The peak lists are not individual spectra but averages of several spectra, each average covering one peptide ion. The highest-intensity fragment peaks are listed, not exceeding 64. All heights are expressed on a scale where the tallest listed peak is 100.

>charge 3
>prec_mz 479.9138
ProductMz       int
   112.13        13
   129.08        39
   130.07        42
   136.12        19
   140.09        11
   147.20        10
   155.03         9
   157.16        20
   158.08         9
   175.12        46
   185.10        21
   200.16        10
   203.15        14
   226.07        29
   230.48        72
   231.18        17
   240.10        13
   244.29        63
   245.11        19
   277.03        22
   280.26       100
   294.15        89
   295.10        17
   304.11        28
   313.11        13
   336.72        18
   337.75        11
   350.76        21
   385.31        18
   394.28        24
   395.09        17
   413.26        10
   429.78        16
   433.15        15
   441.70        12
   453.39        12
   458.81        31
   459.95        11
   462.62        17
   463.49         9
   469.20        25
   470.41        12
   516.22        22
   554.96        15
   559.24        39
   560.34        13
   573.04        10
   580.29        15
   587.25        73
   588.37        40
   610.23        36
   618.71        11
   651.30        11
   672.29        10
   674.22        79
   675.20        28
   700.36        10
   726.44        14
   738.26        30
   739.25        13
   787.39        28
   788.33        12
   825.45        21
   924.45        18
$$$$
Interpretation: HRPPVISAM[Oxidation]EER (confident)
Modifications: oxidation on M9
Molecular formula: C60H100N20O19S
Monoisotopic mass: 1436.7194 Da
Matched intensity: 29%
Residues the ladder does not order: H1-R2, P3-V5
Peak identities:
175.12	y1
294.15	b2
304.11	y2
350.76	b6(2+)
385.31	b7-H2O(2+)
394.28	b7(2+)
429.78	b8(2+)
433.15	y3
573.04	y10(2+)
580.29	y4
587.25	b5
651.30	y5 or y11(2+)
700.36	b6
738.26	y6
739.25	y6 13C
787.39	b7
788.33	b7 13C

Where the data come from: Organism: Zea mays. The fragments were produced by HCD. Fragment m/z values are accurate only to about 0.5.